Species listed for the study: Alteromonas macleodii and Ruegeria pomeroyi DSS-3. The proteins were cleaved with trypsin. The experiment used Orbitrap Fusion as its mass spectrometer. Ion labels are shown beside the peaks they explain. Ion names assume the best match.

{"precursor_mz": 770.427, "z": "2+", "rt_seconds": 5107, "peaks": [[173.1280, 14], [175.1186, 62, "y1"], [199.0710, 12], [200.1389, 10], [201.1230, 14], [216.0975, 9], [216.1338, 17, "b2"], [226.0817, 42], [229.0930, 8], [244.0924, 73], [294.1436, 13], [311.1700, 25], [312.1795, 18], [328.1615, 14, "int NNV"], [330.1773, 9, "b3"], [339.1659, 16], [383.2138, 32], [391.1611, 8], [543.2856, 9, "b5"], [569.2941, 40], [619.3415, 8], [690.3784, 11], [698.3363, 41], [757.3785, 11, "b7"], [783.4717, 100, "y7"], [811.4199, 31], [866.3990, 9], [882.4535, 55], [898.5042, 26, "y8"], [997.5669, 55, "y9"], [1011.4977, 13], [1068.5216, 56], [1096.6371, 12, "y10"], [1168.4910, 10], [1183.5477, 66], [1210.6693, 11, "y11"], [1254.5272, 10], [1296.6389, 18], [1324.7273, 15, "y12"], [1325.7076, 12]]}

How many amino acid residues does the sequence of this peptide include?
14 residues in total.

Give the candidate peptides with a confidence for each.
SKNNVVDPVAIIDR, 0.99
Likely co-fragmented peptide: ENIDGEALEWAHR/2 at m/z 770.36, with 244.0924 (b2) | 312.1795 (y2) | 383.2138 (y3) | 569.2941 (y4) | 698.3363 (y5) | 811.4199 (y6) | 882.4535 (y7) | 1011.4977 (y8) | 1068.5216 (y9) | 1183.5477 (y10) | 1296.6389 (y11)